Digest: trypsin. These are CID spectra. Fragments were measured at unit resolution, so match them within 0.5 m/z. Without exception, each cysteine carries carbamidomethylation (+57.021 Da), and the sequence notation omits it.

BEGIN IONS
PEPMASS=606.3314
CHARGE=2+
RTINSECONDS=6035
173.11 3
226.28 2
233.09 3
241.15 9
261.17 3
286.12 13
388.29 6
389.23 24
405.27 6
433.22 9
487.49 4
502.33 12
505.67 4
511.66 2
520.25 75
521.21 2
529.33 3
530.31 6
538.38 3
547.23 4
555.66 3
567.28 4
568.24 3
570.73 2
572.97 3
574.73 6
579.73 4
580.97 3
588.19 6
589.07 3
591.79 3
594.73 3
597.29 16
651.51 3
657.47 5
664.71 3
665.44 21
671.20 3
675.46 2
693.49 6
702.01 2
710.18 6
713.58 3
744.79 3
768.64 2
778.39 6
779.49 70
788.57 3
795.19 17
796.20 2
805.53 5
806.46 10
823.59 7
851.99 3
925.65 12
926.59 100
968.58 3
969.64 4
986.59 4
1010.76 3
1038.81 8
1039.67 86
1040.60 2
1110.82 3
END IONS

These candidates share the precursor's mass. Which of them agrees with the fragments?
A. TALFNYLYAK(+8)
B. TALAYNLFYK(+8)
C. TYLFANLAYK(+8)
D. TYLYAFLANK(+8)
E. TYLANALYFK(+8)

A: TALFNYLYAK(+8).

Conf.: 99%
Assigned peaks: y_7 = 926.59, y_8 = 1039.67, y_8(2+) = 520.25, y_6 = 779.49, y_3 = 389.23, y_5 = 665.44, prec-18(2+) = 597.29, b_3 = 286.12, y_4 = 502.33, b_7-17 = 806.46, b_4 = 433.22, b_7 = 823.59, b_6-17 = 693.49, a_4 = 405.27, b_5-17 = 530.31, b_7-18 = 805.53, b_5 = 547.23, b_8-17 = 969.64, b_8 = 986.59, b_8-18 = 968.58, b_2 = 173.11, b_5-18 = 529.33, y_2 = 226.28